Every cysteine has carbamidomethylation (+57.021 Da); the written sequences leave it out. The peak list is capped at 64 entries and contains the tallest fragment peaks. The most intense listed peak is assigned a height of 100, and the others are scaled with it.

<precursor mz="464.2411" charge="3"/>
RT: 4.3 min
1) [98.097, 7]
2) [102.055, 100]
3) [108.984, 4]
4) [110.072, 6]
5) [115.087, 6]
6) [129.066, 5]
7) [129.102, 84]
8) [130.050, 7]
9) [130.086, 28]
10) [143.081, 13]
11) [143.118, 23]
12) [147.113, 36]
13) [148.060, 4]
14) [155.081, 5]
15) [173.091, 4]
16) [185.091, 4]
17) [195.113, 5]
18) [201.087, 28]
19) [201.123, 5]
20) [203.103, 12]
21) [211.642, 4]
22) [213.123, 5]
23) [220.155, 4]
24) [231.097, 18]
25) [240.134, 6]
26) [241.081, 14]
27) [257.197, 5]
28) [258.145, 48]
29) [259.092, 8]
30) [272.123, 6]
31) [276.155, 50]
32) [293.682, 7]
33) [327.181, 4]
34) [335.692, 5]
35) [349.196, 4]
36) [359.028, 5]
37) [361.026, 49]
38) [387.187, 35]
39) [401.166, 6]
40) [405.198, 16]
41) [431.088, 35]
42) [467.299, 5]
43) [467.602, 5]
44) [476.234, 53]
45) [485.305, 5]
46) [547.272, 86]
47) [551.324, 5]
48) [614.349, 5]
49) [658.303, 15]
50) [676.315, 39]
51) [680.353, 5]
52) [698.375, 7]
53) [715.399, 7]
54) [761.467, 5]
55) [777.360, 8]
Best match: KKVEETEAAEEK
Est. probability: 99%
Modifications: none
Explained intensity: 77%
Bond coverage: 9 of 11
Organism: Myxococcus xanthus
Observed mass: 1389.701 Da
Peak annotations: 102.055 [immonium E], 115.087 [AA-CO internal], 129.102 [b2++], 130.086 [y1-NH3+], 143.081 [AA internal], 147.113 [y1+], 173.091 [EA-CO internal], 201.087 [EA internal], 203.103 [y3++], 231.097 [ET internal], 241.081 [EE-H2O internal], 257.197 [b2+], 258.145 [y2-H2O+], 259.092 [EE internal], 272.123 [EAA internal], 276.155 [y2+], 349.196 [b6-H2O++], 387.187 [y3-H2O+], 401.166 [EAAE internal], 405.198 [y3+], 467.299 [b4-H2O+], 476.234 [y4+], 485.305 [b4+], 547.272 [y5+], 614.349 [b5+], 658.303 [y6-H2O+], 676.315 [y6+], 698.375 [b6-NH3+], 715.399 [b6+], 777.360 [y7+]

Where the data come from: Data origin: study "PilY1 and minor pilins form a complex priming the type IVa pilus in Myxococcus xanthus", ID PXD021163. Organism(s): Myxococcus xanthus DK 1622. Sample details: strain: DK1622 derivative. Digested with trypsin. The measurements were made on Q Exactive.